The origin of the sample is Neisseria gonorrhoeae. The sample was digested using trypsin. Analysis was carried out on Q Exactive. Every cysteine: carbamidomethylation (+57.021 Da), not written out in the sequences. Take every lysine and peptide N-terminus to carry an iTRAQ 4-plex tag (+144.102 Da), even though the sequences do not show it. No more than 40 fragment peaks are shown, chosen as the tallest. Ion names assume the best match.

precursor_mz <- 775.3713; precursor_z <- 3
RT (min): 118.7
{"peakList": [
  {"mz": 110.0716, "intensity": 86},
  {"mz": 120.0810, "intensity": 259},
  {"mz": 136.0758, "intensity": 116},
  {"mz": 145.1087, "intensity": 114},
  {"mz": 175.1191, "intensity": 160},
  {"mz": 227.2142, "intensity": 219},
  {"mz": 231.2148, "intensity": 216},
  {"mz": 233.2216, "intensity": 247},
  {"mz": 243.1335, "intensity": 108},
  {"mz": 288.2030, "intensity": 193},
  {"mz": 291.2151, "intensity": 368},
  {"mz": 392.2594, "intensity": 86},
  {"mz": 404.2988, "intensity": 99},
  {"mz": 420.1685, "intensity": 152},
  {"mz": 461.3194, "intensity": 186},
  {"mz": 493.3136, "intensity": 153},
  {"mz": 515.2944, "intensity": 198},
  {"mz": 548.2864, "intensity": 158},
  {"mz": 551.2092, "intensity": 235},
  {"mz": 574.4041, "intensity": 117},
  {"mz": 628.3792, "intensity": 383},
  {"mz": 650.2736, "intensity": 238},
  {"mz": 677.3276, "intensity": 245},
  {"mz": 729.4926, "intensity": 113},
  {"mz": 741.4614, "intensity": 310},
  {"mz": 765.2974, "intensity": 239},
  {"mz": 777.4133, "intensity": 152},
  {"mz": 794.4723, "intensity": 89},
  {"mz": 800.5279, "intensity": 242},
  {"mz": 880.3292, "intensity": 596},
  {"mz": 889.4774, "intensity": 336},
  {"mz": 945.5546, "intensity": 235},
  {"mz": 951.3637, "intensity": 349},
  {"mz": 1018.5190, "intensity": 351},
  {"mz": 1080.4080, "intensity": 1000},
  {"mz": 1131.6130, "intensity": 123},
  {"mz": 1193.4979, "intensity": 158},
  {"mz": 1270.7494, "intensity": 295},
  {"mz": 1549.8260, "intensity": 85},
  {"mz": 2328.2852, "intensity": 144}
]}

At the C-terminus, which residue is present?
Arginine, written R.

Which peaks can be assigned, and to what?
- 175.1191: y1
- 288.2030: y2
- 548.2864: y4
- 677.3276: y5
- 889.4774: y7
- 1018.5190: y8
- 1131.6130: y9
- 420.1685: b2
- 551.2092: b3
- 650.2736: b4
- 765.2974: b5
- 880.3292: b6
- 951.3637: b7
- 1080.4080: b8
- 1193.4979: b9
- 243.1335: internal EL
- 145.1087: intact tag

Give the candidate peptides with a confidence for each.
- CDMVDDAELLELVEMEIR: 99%
Likely interfering peptide: AAVELLFGVQVASVTTVTTK (3+, m/z 774.79): y1 291.2151, y2 392.2594, y3 493.3136, b4 515.2944, b5 628.3792, b6 741.4614, y6 794.4723, b8 945.5546